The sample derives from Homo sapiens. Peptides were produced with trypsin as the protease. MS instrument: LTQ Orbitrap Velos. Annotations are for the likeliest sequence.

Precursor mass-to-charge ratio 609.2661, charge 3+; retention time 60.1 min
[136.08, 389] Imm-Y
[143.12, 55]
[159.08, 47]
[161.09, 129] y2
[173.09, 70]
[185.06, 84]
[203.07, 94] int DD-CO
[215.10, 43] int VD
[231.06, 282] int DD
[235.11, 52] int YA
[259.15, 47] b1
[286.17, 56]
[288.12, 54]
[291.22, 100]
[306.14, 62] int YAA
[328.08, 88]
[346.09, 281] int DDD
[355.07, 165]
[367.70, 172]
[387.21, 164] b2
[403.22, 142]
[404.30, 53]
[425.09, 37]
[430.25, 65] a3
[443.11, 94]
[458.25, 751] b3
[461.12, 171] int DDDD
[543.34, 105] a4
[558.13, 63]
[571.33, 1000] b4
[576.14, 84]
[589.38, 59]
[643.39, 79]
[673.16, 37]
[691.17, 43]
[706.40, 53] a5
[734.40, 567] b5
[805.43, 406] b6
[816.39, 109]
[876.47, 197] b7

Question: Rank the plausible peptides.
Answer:
* [iTRAQ4plex]-NQAIYAAVDDDDDDAA - 99%

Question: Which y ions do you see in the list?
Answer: y2.

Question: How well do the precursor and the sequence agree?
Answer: Against the calculated m/z of 609.2663, the error is -0.4 ppm.

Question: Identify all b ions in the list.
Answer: b1, b2, b3, b4, b5, b6 and b7.